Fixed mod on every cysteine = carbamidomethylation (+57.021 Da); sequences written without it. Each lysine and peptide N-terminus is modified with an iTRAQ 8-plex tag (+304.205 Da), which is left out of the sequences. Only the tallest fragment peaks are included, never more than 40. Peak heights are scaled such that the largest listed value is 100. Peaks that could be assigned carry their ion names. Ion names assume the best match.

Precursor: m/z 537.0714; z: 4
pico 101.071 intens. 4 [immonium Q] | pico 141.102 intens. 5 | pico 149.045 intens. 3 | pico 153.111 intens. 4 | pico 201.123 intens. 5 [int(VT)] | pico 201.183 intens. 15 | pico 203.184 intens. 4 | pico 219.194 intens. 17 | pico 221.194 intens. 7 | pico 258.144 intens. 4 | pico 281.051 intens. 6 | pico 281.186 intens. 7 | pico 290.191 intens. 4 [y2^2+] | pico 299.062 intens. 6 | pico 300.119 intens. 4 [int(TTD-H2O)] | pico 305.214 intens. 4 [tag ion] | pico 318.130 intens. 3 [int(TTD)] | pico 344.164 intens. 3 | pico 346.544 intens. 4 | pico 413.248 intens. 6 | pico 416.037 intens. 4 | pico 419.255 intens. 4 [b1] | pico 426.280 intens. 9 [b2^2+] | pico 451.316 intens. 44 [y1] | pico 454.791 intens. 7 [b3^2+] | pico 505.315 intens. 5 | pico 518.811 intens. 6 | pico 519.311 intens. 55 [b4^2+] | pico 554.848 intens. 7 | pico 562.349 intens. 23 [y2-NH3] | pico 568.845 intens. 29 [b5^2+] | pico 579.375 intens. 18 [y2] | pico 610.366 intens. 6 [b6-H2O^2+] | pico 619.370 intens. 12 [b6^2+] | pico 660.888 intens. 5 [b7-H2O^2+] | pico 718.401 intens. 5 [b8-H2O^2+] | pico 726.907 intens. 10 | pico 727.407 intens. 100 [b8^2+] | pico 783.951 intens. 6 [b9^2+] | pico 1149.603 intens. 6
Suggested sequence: NKGEVTTDLQK
Est. probability: 99%
Chemical formula: C72[13C]21H161N24[15N]3O29; Error: -0.2 ppm; Cleavages seen: 9 of 10; Precursor neutral mass: 2144.256 Da

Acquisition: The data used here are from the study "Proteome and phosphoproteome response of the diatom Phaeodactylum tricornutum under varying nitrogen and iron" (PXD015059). The sample analysed here came from Phaeodactylum tricornutum. Acquisition was done on LTQ Orbitrap Velos.